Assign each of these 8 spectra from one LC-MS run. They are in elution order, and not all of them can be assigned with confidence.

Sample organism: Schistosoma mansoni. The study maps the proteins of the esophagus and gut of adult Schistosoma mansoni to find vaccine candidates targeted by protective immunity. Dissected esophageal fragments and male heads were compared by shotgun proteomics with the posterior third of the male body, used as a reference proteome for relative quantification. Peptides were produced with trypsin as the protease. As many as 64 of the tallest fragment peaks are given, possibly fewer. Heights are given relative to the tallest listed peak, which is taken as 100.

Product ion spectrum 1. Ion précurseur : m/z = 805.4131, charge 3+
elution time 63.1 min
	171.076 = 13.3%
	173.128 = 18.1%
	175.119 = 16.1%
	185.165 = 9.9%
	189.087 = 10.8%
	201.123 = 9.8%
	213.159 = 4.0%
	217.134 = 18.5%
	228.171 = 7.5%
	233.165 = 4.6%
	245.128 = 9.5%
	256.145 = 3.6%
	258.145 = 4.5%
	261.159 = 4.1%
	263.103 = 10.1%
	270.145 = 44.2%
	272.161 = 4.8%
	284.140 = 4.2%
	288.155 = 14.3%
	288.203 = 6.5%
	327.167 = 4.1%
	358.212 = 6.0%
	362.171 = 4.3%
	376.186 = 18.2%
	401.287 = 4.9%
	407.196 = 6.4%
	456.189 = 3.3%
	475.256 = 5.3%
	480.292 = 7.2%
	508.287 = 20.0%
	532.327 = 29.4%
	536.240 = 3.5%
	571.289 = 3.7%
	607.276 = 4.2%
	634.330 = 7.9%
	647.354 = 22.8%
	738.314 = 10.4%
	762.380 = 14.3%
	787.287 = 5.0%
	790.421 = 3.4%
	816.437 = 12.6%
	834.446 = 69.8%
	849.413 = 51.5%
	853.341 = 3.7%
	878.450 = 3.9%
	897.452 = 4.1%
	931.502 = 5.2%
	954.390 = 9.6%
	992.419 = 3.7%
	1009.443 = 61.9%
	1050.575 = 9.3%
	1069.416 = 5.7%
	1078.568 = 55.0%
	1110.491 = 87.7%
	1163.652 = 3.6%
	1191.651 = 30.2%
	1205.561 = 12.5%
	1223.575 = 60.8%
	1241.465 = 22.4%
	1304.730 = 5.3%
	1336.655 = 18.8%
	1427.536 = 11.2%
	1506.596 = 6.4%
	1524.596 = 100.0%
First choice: SIAVHPTQPFILTC[Carbamidomethyl]SDDMLIR [confident]
Labelled peaks:
	171.076 = 13.3% unknown
	173.128 = 18.1% a2
	175.119 = 16.1% y1
	185.165 = 9.9% unknown
	189.087 = 10.8% unknown
	201.123 = 9.8% b2
	213.159 = 4.0% unknown
	217.134 = 18.5% internal-PF-CO
	228.171 = 7.5% unknown
	233.165 = 4.6% internal-FI-CO
	245.128 = 9.5% internal-PF
	256.145 = 3.6% unknown
	258.145 = 4.5% unknown
	261.159 = 4.1% internal-FI
	263.103 = 10.1% unknown
	270.145 = 44.2% unknown
	272.161 = 4.8% b3
	284.140 = 4.2% unknown
	288.155 = 14.3% unknown
	288.203 = 6.5% y2
	327.167 = 4.1% internal-PTQ
	358.212 = 6.0% internal-PFI
	362.171 = 4.3% unknown
	376.186 = 18.2% unknown
	401.287 = 4.9% y3
	407.196 = 6.4% unknown
	456.189 = 3.3% unknown
	475.256 = 5.3% unknown
	480.292 = 7.2% a5
	508.287 = 20.0% b5
	532.327 = 29.4% y4
	536.240 = 3.5% unknown
	571.289 = 3.7% internal-PTQPF
	607.276 = 4.2% unknown
	634.330 = 7.9% unknown
	647.354 = 22.8% y5
	738.314 = 10.4% unknown
	762.380 = 14.3% y6
	787.287 = 5.0% unknown
	790.421 = 3.4% unknown
	816.437 = 12.6% b8-H2O
	834.446 = 69.8% b8
	849.413 = 51.5% y7
	853.341 = 3.7% unknown
	878.450 = 3.9% unknown
	897.452 = 4.1% unknown
	931.502 = 5.2% b9
	954.390 = 9.6% unknown
	992.419 = 3.7% y8-NH3
	1009.443 = 61.9% y8
	1050.575 = 9.3% a10
	1069.416 = 5.7% unknown
	1078.568 = 55.0% b10
	1110.491 = 87.7% y9
	1163.652 = 3.6% a11
	1191.651 = 30.2% b11
	1205.561 = 12.5% y10-H2O
	1223.575 = 60.8% y10
	1241.465 = 22.4% unknown
	1304.730 = 5.3% b12
	1336.655 = 18.8% y11
	1427.536 = 11.2% unknown
	1506.596 = 6.4% unknown
	1524.596 = 100.0% unknown
Further peaks fit a co-eluting peptide: STVIFDVKPWGDDTDMAEMEK, 3+, precursor 805.37. Ions: b2 189.087, b3 288.155, y3 407.196, y4 536.240, y5 607.276, y6 738.314, y7 853.341, y8 954.390, y9 1069.416, y11 1241.465, y12 1427.536, y13 1524.596

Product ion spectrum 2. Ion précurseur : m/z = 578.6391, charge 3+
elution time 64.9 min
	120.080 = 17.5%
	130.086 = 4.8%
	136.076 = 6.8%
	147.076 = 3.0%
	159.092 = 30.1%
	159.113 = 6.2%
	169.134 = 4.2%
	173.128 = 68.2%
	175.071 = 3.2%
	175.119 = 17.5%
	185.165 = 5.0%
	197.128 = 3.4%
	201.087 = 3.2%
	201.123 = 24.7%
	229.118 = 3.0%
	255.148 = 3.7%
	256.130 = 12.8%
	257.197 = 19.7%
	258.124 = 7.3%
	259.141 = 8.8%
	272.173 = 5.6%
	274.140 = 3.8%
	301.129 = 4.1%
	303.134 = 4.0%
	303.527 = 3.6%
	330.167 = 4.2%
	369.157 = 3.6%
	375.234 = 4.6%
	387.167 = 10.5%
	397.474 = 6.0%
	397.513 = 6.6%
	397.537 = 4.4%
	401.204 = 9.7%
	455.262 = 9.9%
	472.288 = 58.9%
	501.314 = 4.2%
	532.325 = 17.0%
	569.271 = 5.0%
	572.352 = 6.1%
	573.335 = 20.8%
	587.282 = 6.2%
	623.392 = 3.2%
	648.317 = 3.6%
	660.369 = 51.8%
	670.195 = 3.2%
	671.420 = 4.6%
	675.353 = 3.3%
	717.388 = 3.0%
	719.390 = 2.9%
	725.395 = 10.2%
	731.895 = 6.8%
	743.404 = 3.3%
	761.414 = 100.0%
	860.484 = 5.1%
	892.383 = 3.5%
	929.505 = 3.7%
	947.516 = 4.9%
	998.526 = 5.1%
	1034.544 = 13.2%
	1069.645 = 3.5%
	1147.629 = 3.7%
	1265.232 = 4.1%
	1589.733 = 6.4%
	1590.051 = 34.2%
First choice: TVEAWLSSVTSTPVTR [confident]
Labelled peaks:
	120.080 = 17.5% unknown
	130.086 = 4.8% unknown
	136.076 = 6.8% unknown
	147.076 = 3.0% internal-SS-CO
	159.092 = 30.1% immonium W
	159.113 = 6.2% unknown
	169.134 = 4.2% internal-PV-CO
	173.128 = 68.2% a2
	175.071 = 3.2% internal-SS
	175.119 = 17.5% y1
	185.165 = 5.0% unknown
	197.128 = 3.4% internal-PV
	201.087 = 3.2% internal-EA
	201.123 = 24.7% b2
	229.118 = 3.0% internal-VE
	255.148 = 3.7% unknown
	256.130 = 12.8% internal-SSV-H2O
	257.197 = 19.7% unknown
	258.124 = 7.3% internal-AW
	259.141 = 8.8% y2-NH3
	272.173 = 5.6% unknown
	274.140 = 3.8% internal-SSV
	301.129 = 4.1% unknown
	303.134 = 4.0% unknown
	303.527 = 3.6% unknown
	330.167 = 4.2% b3
	369.157 = 3.6% internal-EAW-H2O
	375.234 = 4.6% y3
	387.167 = 10.5% internal-EAW
	397.474 = 6.0% unknown
	397.513 = 6.6% unknown
	397.537 = 4.4% unknown
	401.204 = 9.7% b4
	455.262 = 9.9% y4-NH3
	472.288 = 58.9% y4
	501.314 = 4.2% unknown
	532.325 = 17.0% unknown
	569.271 = 5.0% b5-H2O
	572.352 = 6.1% unknown
	573.335 = 20.8% y5
	587.282 = 6.2% b5
	623.392 = 3.2% unknown
	648.317 = 3.6% unknown
	660.369 = 51.8% y6
	670.195 = 3.2% unknown
	671.420 = 4.6% unknown
	675.353 = 3.3% unknown
	717.388 = 3.0% unknown
	719.390 = 2.9% unknown
	725.395 = 10.2% unknown
	731.895 = 6.8% unknown
	743.404 = 3.3% y7-H2O
	761.414 = 100.0% y7
	860.484 = 5.1% y8
	892.383 = 3.5% unknown
	929.505 = 3.7% y9-H2O
	947.516 = 4.9% y9
	998.526 = 5.1% unknown
	1034.544 = 13.2% y10
	1069.645 = 3.5% unknown
	1147.629 = 3.7% y11
	1265.232 = 4.1% unknown
	1589.733 = 6.4% unknown
	1590.051 = 34.2% unknown

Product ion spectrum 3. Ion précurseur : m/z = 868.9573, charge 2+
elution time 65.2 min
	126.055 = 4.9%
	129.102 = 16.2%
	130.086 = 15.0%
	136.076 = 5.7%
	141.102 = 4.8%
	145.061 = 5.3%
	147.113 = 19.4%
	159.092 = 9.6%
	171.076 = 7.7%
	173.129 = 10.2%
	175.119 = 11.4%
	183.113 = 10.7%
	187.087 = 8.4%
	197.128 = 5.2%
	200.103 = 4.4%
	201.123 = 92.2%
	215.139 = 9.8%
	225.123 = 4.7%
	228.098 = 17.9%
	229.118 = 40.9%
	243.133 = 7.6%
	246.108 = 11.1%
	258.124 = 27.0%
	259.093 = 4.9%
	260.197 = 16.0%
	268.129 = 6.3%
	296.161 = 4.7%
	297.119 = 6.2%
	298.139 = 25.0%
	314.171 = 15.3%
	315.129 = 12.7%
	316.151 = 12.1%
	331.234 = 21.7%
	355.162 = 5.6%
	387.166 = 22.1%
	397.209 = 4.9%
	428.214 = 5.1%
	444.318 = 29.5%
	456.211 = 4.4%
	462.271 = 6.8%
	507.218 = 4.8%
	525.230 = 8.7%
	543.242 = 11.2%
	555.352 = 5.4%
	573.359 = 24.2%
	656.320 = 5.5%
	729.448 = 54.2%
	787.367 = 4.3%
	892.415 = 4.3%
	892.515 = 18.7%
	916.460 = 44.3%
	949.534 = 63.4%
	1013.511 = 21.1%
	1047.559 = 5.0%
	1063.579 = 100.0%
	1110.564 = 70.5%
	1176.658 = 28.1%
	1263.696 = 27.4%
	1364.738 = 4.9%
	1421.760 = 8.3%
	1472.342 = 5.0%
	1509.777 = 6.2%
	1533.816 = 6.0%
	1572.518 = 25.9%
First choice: DLSGTSLNGYGVELALK [confident]
Labelled peaks:
	126.055 = 4.9% unknown
	129.102 = 16.2% y1-H2O
	130.086 = 15.0% y1-NH3
	136.076 = 5.7% immonium Y
	141.102 = 4.8% unknown
	145.061 = 5.3% internal-SG
	147.113 = 19.4% y1
	159.092 = 9.6% unknown
	171.076 = 7.7% unknown
	173.129 = 10.2% unknown
	175.119 = 11.4% unknown
	183.113 = 10.7% unknown
	187.087 = 8.4% unknown
	197.128 = 5.2% unknown
	200.103 = 4.4% unknown
	201.123 = 92.2% a2
	215.139 = 9.8% internal-EL-CO
	225.123 = 4.7% internal-EL-H2O
	228.098 = 17.9% internal-SGT-H2O
	229.118 = 40.9% b2
	243.133 = 7.6% internal-EL
	246.108 = 11.1% internal-SGT
	258.124 = 27.0% unknown
	259.093 = 4.9% unknown
	260.197 = 16.0% y2
	268.129 = 6.3% unknown
	296.161 = 4.7% internal-ELA-H2O
	297.119 = 6.2% unknown
	298.139 = 25.0% b3-H2O
	314.171 = 15.3% internal-ELA
	315.129 = 12.7% unknown
	316.151 = 12.1% b3
	331.234 = 21.7% y3
	355.162 = 5.6% b4-H2O
	387.166 = 22.1% unknown
	397.209 = 4.9% unknown
	428.214 = 5.1% unknown
	444.318 = 29.5% y4
	456.211 = 4.4% b5-H2O
	462.271 = 6.8% unknown
	507.218 = 4.8% unknown
	525.230 = 8.7% unknown
	543.242 = 11.2% b6-H2O
	555.352 = 5.4% y5-H2O
	573.359 = 24.2% y5
	656.320 = 5.5% b7-H2O
	729.448 = 54.2% y7
	787.367 = 4.3% unknown
	892.415 = 4.3% unknown
	892.515 = 18.7% y8
	916.460 = 44.3% unknown
	949.534 = 63.4% y9
	1013.511 = 21.1% unknown
	1047.559 = 5.0% unknown
	1063.579 = 100.0% y10
	1110.564 = 70.5% unknown
	1176.658 = 28.1% y11
	1263.696 = 27.4% y12
	1364.738 = 4.9% y13
	1421.760 = 8.3% y14
	1472.342 = 5.0% unknown
	1509.777 = 6.2% unknown
	1533.816 = 6.0% unknown
	1572.518 = 25.9% unknown
Further peaks fit a co-eluting peptide: AWELEPPPPEMPAFK, 2+, precursor 869.93. Ions: b2 258.124, b3 387.166, y4 462.271, y8 916.460, y9 1013.511, y10 1110.564

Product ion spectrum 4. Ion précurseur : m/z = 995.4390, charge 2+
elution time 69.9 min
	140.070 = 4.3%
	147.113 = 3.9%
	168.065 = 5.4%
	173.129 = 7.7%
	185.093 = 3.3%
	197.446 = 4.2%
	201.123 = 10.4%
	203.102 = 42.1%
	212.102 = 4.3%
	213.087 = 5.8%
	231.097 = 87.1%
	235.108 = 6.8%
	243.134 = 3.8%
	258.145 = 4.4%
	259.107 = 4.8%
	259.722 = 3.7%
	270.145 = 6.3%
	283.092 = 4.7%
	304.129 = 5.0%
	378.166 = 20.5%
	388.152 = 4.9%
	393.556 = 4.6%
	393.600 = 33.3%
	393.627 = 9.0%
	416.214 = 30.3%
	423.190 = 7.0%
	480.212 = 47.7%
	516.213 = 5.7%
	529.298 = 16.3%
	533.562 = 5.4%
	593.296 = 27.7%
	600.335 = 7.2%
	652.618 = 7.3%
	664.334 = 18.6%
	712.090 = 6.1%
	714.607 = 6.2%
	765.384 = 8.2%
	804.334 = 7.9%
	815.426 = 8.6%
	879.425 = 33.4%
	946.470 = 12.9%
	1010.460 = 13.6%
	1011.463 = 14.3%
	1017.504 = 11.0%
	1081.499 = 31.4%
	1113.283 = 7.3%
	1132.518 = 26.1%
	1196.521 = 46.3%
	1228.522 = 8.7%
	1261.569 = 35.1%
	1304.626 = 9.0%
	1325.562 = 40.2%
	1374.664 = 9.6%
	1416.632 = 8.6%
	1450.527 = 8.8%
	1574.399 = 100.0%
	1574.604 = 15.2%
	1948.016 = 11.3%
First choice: TEFSSLEDAMNTALGM[Oxidation]EK [confident]
Labelled peaks:
	140.070 = 4.3% unknown
	147.113 = 3.9% y1
	168.065 = 5.4% unknown
	173.129 = 7.7% internal-SL-CO
	185.093 = 3.3% unknown
	197.446 = 4.2% unknown
	201.123 = 10.4% internal-SL
	203.102 = 42.1% a2
	212.102 = 4.3% unknown
	213.087 = 5.8% b2-H2O
	231.097 = 87.1% b2
	235.108 = 6.8% internal-FS
	243.134 = 3.8% internal-LE
	258.145 = 4.4% y2-H2O
	259.107 = 4.8% unknown
	259.722 = 3.7% unknown
	270.145 = 6.3% unknown
	283.092 = 4.7% unknown
	304.129 = 5.0% unknown
	378.166 = 20.5% b3
	388.152 = 4.9% unknown
	393.556 = 4.6% unknown
	393.600 = 33.3% unknown
	393.627 = 9.0% unknown
	416.214 = 30.3% y4-CH4SO
	423.190 = 7.0% y3
	480.212 = 47.7% y4
	516.213 = 5.7% unknown
	529.298 = 16.3% y5-CH4SO
	533.562 = 5.4% unknown
	593.296 = 27.7% y5
	600.335 = 7.2% y6-CH4SO
	652.618 = 7.3% unknown
	664.334 = 18.6% y6
	712.090 = 6.1% unknown
	714.607 = 6.2% unknown
	765.384 = 8.2% y7
	804.334 = 7.9% unknown
	815.426 = 8.6% y8-CH4SO
	879.425 = 33.4% y8
	946.470 = 12.9% y9-CH4SO
	1010.460 = 13.6% y9
	1011.463 = 14.3% y9 M+1
	1017.504 = 11.0% y10-CH4SO
	1081.499 = 31.4% y10
	1113.283 = 7.3% unknown
	1132.518 = 26.1% unknown
	1196.521 = 46.3% y11
	1228.522 = 8.7% unknown
	1261.569 = 35.1% y12-CH4SO
	1304.626 = 9.0% unknown
	1325.562 = 40.2% y12
	1374.664 = 9.6% y13-CH4SO
	1416.632 = 8.6% unknown
	1450.527 = 8.8% unknown
	1574.399 = 100.0% unknown
	1574.604 = 15.2% unknown
	1948.016 = 11.3% unknown

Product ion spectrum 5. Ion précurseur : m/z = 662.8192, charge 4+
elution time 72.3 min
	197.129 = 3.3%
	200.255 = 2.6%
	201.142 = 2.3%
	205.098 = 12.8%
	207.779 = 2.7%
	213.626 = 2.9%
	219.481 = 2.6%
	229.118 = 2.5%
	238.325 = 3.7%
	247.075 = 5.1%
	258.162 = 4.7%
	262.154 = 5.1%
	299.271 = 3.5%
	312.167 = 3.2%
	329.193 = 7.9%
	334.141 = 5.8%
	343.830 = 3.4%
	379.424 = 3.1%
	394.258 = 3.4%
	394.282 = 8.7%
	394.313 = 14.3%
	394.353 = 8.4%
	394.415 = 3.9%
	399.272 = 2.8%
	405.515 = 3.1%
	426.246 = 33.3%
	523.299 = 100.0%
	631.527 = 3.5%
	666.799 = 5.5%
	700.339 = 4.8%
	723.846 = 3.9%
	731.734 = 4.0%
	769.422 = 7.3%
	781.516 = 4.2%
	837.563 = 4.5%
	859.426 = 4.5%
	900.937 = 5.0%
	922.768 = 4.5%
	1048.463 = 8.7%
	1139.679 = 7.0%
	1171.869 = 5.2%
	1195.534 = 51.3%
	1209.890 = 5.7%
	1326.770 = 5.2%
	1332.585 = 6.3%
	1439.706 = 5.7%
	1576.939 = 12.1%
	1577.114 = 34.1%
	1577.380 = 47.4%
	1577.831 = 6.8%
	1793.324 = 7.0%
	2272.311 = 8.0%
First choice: AREGNEDYIFHLLTGYMDPPPGR [probable]
Labelled peaks:
	197.129 = 3.3% unknown
	200.255 = 2.6% unknown
	201.142 = 2.3% unknown
	205.098 = 12.8% unknown
	207.779 = 2.7% unknown
	213.626 = 2.9% y4 2+
	219.481 = 2.6% unknown
	229.118 = 2.5% unknown
	238.325 = 3.7% unknown
	247.075 = 5.1% internal-MD
	258.162 = 4.7% unknown
	262.154 = 5.1% y5 2+
	299.271 = 3.5% unknown
	312.167 = 3.2% y3-NH3
	329.193 = 7.9% y3
	334.141 = 5.8% unknown
	343.830 = 3.4% unknown
	379.424 = 3.1% unknown
	394.258 = 3.4% unknown
	394.282 = 8.7% unknown
	394.313 = 14.3% unknown
	394.353 = 8.4% unknown
	394.415 = 3.9% unknown
	399.272 = 2.8% unknown
	405.515 = 3.1% unknown
	426.246 = 33.3% y4
	523.299 = 100.0% y5
	631.527 = 3.5% unknown
	666.799 = 5.5% b11 2+
	700.339 = 4.8% unknown
	723.846 = 3.9% unknown
	731.734 = 4.0% unknown
	769.422 = 7.3% unknown
	781.516 = 4.2% unknown
	837.563 = 4.5% unknown
	859.426 = 4.5% unknown
	900.937 = 5.0% unknown
	922.768 = 4.5% unknown
	1048.463 = 8.7% b9
	1139.679 = 7.0% unknown
	1171.869 = 5.2% unknown
	1195.534 = 51.3% b10
	1209.890 = 5.7% unknown
	1326.770 = 5.2% unknown
	1332.585 = 6.3% b11
	1439.706 = 5.7% unknown
	1576.939 = 12.1% unknown
	1577.114 = 34.1% unknown
	1577.380 = 47.4% unknown
	1577.831 = 6.8% unknown
	1793.324 = 7.0% unknown
	2272.311 = 8.0% unknown

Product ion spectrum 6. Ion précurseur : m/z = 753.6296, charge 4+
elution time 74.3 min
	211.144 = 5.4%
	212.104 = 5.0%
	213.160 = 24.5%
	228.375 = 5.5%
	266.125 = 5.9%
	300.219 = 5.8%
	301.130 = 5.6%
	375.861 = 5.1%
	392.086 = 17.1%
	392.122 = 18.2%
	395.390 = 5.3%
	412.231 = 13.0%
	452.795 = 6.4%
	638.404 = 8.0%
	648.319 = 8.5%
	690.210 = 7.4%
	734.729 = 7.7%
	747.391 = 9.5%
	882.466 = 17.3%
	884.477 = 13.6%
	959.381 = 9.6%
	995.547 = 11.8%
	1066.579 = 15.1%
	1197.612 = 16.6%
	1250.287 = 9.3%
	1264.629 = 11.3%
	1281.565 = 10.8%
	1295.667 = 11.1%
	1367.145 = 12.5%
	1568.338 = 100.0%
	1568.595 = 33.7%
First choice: VLYPLHYHVWNNDYMALDELLHQK [probable]
Labelled peaks:
	211.144 = 5.4% unknown
	212.104 = 5.0% unknown
	213.160 = 24.5% b2
	228.375 = 5.5% unknown
	266.125 = 5.9% unknown
	300.219 = 5.8% unknown
	301.130 = 5.6% unknown
	375.861 = 5.1% unknown
	392.086 = 17.1% unknown
	392.122 = 18.2% unknown
	395.390 = 5.3% unknown
	412.231 = 13.0% y3
	452.795 = 6.4% unknown
	638.404 = 8.0% y5
	648.319 = 8.5% unknown
	690.210 = 7.4% unknown
	734.729 = 7.7% unknown
	747.391 = 9.5% internal-PLHYHV
	882.466 = 17.3% y7
	884.477 = 13.6% unknown
	959.381 = 9.6% unknown
	995.547 = 11.8% y8
	1066.579 = 15.1% y9
	1197.612 = 16.6% y10
	1250.287 = 9.3% unknown
	1264.629 = 11.3% unknown
	1281.565 = 10.8% unknown
	1295.667 = 11.1% unknown
	1367.145 = 12.5% unknown
	1568.338 = 100.0% unknown
	1568.595 = 33.7% unknown

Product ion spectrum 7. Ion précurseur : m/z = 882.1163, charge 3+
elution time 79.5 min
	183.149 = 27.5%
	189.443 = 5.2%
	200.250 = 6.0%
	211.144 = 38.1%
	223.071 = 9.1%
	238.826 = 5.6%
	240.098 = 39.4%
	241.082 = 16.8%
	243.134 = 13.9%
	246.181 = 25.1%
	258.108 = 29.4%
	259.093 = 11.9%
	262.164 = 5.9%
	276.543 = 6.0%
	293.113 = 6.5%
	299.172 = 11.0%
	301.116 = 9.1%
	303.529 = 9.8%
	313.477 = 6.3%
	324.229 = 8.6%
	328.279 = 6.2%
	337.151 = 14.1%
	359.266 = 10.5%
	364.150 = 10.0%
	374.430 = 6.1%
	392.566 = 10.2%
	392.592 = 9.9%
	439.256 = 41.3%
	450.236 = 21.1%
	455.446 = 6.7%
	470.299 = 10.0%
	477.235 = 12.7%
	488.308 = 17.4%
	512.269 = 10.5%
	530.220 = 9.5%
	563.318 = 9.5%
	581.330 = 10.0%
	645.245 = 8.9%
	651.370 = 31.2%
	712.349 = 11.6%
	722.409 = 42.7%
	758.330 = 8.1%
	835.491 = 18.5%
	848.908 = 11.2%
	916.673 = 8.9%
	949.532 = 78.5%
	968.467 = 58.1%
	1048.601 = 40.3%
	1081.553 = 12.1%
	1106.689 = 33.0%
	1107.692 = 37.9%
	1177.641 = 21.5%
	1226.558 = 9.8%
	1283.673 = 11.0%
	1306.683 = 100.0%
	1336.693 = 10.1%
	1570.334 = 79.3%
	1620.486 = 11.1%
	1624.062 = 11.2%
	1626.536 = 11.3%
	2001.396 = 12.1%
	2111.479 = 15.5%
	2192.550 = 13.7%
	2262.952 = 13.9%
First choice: EQPLLDASDANAIEEVNLAYEIVK [confident]
Labelled peaks:
	183.149 = 27.5% internal-PL-CO
	189.443 = 5.2% unknown
	200.250 = 6.0% unknown
	211.144 = 38.1% internal-PL
	223.071 = 9.1% unknown
	238.826 = 5.6% unknown
	240.098 = 39.4% b2-H2O
	241.082 = 16.8% b2-NH3
	243.134 = 13.9% internal-IE
	246.181 = 25.1% y2
	258.108 = 29.4% b2
	259.093 = 11.9% internal-EE
	262.164 = 5.9% unknown
	276.543 = 6.0% unknown
	293.113 = 6.5% internal-YE
	299.172 = 11.0% internal-NAI
	301.116 = 9.1% internal-DAN
	303.529 = 9.8% unknown
	313.477 = 6.3% unknown
	324.229 = 8.6% internal-PLL
	328.279 = 6.2% unknown
	337.151 = 14.1% b3-H2O
	359.266 = 10.5% y3
	364.150 = 10.0% internal-AYE
	374.430 = 6.1% unknown
	392.566 = 10.2% unknown
	392.592 = 9.9% unknown
	439.256 = 41.3% internal-PLLD
	450.236 = 21.1% b4-H2O
	455.446 = 6.7% unknown
	470.299 = 10.0% y4-H2O
	477.235 = 12.7% internal-LAYE
	488.308 = 17.4% y4
	512.269 = 10.5% unknown
	530.220 = 9.5% unknown
	563.318 = 9.5% b5-H2O
	581.330 = 10.0% b5
	645.245 = 8.9% unknown
	651.370 = 31.2% y5
	712.349 = 11.6% unknown
	722.409 = 42.7% y6
	758.330 = 8.1% unknown
	835.491 = 18.5% y7
	848.908 = 11.2% unknown
	916.673 = 8.9% unknown
	949.532 = 78.5% y8
	968.467 = 58.1% unknown
	1048.601 = 40.3% y9
	1081.553 = 12.1% unknown
	1106.689 = 33.0% unknown
	1107.692 = 37.9% unknown
	1177.641 = 21.5% y10
	1226.558 = 9.8% unknown
	1283.673 = 11.0% unknown
	1306.683 = 100.0% y11
	1336.693 = 10.1% unknown
	1570.334 = 79.3% unknown
	1620.486 = 11.1% unknown
	1624.062 = 11.2% unknown
	1626.536 = 11.3% unknown
	2001.396 = 12.1% unknown
	2111.479 = 15.5% unknown
	2192.550 = 13.7% unknown
	2262.952 = 13.9% unknown

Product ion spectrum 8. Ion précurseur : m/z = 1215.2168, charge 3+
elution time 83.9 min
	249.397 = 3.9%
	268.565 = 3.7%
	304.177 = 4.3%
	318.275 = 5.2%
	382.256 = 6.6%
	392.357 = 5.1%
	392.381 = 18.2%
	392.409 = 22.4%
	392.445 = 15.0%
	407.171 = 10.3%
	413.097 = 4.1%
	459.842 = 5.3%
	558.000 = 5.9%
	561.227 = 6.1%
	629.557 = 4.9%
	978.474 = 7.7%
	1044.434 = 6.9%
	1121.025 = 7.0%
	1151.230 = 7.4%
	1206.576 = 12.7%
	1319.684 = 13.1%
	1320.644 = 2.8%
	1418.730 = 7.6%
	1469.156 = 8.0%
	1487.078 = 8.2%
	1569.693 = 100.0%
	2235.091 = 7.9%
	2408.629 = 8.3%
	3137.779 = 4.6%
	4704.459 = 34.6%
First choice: GYWVC[Carbamidomethyl]SVDFQENPDADENVVIEVLESSSAQEK [possible]
Labelled peaks:
	249.397 = 3.9% unknown
	268.565 = 3.7% unknown
	304.177 = 4.3% unknown
	318.275 = 5.2% unknown
	382.256 = 6.6% unknown
	392.357 = 5.1% unknown
	392.381 = 18.2% unknown
	392.409 = 22.4% unknown
	392.445 = 15.0% unknown
	407.171 = 10.3% b3
	413.097 = 4.1% unknown
	459.842 = 5.3% unknown
	558.000 = 5.9% unknown
	561.227 = 6.1% unknown
	629.557 = 4.9% unknown
	978.474 = 7.7% y9
	1044.434 = 6.9% unknown
	1121.025 = 7.0% unknown
	1151.230 = 7.4% unknown
	1206.576 = 12.7% y11
	1319.684 = 13.1% y12
	1320.644 = 2.8% unknown
	1418.730 = 7.6% y13
	1469.156 = 8.0% unknown
	1487.078 = 8.2% unknown
	1569.693 = 100.0% y28 2+
	2235.091 = 7.9% unknown
	2408.629 = 8.3% unknown
	3137.779 = 4.6% unknown
	4704.459 = 34.6% unknown